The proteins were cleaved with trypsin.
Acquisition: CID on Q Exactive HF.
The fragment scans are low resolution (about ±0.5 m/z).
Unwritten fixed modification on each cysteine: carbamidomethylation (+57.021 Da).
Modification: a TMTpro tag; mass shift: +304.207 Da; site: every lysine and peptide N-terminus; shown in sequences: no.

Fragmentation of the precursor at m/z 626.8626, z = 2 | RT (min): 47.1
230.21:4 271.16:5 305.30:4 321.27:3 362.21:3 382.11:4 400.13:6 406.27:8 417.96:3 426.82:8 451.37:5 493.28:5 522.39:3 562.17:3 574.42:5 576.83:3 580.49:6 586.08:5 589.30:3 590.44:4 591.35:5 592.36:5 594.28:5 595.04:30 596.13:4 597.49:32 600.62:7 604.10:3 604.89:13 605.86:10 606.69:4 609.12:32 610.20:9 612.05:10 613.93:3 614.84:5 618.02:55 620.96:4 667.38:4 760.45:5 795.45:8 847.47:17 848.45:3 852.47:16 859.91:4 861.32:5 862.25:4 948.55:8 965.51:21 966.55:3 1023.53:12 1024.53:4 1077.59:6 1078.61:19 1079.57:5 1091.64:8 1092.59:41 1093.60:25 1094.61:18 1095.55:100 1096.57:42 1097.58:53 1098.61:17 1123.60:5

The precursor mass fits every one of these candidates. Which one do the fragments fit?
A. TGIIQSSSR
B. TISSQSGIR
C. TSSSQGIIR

Answer: C, TSSSQGIIR.

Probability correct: 99%
Fragment annotation:
y2-NH3 271.16
b1 406.27
b2 493.28
parent-H2O 2+ 618.02
b4 667.38
y7 760.45
b5 795.45
y8 847.47
y8 isotope 848.45
b6 852.47
b7-NH3 948.55
b7 965.51
b7 isotope 966.55
b8 1078.61
b8 isotope 1079.57